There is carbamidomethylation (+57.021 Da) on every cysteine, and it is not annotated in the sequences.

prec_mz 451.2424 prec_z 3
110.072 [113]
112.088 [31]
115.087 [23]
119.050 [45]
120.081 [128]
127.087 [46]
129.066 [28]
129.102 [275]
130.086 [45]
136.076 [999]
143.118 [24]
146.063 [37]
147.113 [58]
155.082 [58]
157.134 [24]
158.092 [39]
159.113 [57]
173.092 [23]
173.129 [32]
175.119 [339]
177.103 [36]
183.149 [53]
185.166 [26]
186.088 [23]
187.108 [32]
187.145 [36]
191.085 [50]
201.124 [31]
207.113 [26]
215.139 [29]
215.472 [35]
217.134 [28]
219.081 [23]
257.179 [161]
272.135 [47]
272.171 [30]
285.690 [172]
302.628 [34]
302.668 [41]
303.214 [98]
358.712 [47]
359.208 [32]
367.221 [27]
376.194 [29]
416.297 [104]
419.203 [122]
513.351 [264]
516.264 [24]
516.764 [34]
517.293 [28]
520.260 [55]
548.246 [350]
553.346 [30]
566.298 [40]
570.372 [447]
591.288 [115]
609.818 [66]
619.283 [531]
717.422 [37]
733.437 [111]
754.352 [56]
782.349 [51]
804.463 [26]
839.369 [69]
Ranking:
1. RDFEAYGPIKR - 99%
Molecular formula: C61H94N18O17
Monoisotopic mass: 1350.7044 Da
Mass error: +0.7 ppm
Explained intensity: 72%
Backbone bonds with an ion: 9 of 10
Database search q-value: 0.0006
Protein's organism: Brachypodium distachyon
Observed mass: 1350.705 Da
Fragment assignments: 136.076 immonium Y, 619.283 b5, 570.372 y5, 548.246 b4, 175.119 y1, 513.351 y4, 285.690 y5++, 257.179 y4++, 120.081 immonium F, 419.203 b3, 591.288 a5, 733.437 y6, 416.297 y3, 303.214 y2, 839.369 b7, 155.082 internal GP, 754.352 a6, 782.349 b6, 358.712 y6-NH3++, 272.135 b2, 127.087 internal GP-CO, 158.092 y1-NH3, 112.088 immonium R-NH3, 553.346 y5-NH3, 367.221 y6++

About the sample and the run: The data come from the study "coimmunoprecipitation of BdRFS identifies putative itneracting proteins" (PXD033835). This sample is of Brachypodium distachyon origin. Conditions of this sample: material: leaf; health: healthy; extract: co-immunoprecipitation eluate, in-gel trypsin digest. Protease used: trypsin. These are HCD spectra acquired on Q Exactive HF.